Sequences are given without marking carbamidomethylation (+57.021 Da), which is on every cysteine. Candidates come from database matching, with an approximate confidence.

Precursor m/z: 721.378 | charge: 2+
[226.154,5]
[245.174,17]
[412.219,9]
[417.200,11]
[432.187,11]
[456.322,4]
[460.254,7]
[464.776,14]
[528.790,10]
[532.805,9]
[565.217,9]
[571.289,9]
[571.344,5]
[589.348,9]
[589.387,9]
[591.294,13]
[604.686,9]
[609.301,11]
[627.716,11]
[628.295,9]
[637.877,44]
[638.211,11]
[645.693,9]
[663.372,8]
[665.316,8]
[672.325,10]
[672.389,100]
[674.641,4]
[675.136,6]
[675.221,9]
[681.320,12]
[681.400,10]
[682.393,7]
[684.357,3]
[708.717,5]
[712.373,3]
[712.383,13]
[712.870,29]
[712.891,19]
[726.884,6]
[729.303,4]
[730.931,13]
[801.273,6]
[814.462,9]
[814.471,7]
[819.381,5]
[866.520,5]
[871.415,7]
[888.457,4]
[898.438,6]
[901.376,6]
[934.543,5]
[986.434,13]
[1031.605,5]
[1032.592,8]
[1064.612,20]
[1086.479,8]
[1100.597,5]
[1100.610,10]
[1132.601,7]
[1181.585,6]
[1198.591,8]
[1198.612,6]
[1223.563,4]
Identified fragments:
456.322 y_4
571.344 y_5 +D
814.471 y_7 +KD
1064.612 y_9 +HI
532.805 y_9 2+
589.348 y_10 2+ +L
637.877 y_11 2+ +P
628.295 b_5
871.415 b_7 +KD
986.434 b_8 +D
1198.591 b_10 +VL
226.154 y_2-H2O
888.457 b_8-H3PO4
1100.610 b_10-H3PO4
591.294 b_10-NH3 2+
672.389 parent-H3PO4 2+
712.373 parent-H2O 2+
712.870 parent-NH3 2+
589.387 internal-PLHIK
Peptide: S[Phospho]PLHIKDDVLPK (prob. 0.99)
Mods: phosphorylation on S1 | Formula: C62H105N16O21P | Bond coverage: 7 of 11 | Measured neutral mass: 1440.741 Da

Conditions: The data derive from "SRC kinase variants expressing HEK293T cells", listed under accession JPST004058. Species sampled: Homo sapiens. Experimental condition: strain: HEK293T; material: cell lysate; extract: TiO2 phosphopeptide enrichment. For digestion, trypsin was used.